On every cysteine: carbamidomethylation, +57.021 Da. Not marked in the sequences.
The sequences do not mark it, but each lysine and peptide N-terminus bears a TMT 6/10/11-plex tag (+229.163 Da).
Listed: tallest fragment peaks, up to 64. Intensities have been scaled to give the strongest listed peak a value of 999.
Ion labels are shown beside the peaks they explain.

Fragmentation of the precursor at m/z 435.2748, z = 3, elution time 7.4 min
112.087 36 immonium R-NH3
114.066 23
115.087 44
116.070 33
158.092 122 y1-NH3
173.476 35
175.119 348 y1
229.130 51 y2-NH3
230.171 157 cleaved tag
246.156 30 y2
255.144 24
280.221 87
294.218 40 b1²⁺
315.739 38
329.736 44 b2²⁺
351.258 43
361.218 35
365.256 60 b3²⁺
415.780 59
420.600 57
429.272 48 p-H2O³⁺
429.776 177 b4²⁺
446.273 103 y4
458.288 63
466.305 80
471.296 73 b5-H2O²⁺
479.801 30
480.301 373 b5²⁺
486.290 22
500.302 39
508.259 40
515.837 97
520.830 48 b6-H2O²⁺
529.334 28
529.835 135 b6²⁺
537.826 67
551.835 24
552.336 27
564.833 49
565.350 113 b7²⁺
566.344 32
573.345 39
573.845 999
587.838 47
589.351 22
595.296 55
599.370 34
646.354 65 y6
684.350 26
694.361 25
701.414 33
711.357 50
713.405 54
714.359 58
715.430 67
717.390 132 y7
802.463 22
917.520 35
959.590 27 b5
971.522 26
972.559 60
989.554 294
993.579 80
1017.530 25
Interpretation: KAAETVAR (confidence 99%)
Calculated mass: 1302.8025 Da; Error: +0.0 ppm; Share of listed intensity explained: 41%; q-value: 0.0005; Source protein: Small ribosomal subunit protein uS11c (rps11, Q7YKX3); Protein positions: 66-73; Species: Chlamydomonas reinhardtii; Residues whose order the peaks leave open: none

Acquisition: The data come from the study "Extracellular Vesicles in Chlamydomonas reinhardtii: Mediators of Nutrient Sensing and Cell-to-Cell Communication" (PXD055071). Species sampled: Chlamydomonas reinhardtii. The sample: material: extracellular vesicles from culture medium. Protein cleavage by trypsin. How were the spectra acquired? On Orbitrap Fusion, using HCD.